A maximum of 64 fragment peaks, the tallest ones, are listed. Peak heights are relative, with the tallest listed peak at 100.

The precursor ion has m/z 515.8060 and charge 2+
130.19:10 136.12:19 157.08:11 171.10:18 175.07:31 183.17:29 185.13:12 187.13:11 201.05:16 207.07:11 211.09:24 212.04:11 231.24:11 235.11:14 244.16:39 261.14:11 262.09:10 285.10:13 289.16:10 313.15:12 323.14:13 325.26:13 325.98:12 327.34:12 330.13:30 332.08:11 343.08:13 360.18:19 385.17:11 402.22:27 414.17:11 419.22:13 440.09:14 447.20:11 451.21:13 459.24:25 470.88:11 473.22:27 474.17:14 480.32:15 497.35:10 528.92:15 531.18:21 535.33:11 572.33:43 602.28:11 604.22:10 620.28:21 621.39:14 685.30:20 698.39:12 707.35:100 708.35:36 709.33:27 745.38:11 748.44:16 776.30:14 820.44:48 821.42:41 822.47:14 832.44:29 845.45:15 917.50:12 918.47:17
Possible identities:
1. LPLSFLANR - near certain, 99%
PTMs: none; Chemical formula: C48H79N13O12; Theoretical neutral mass: 1029.5971 Da; Error: +0.3 ppm; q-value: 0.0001; Source protein: Cobalt ABC transporter, inner membrane subunit CbiQ (Tery_2781, Q110W2); Species: Trichodesmium erythraeum
Explained peaks: 157.08 y1-18 | 175.07 y1 | 183.17 a2 | 211.09 b2 | 289.16 y2 | 343.08 y3-17 | 360.18 y3 | 459.24 y8^2 | 473.22 y4 | 620.28 y5 | 707.35 y6 | 708.35 y6 13C | 820.44 y7 | 917.50 y8

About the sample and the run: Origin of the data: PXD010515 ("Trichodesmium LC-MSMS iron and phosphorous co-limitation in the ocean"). In terms of species, the sample is from Trichodesmium erythraeum IMS101. The sample: strain: IMS101. Digestion enzyme: trypsin. Analysis was carried out on Orbitrap Fusion. Fragment masses are of low resolution, good to about 0.5 m/z.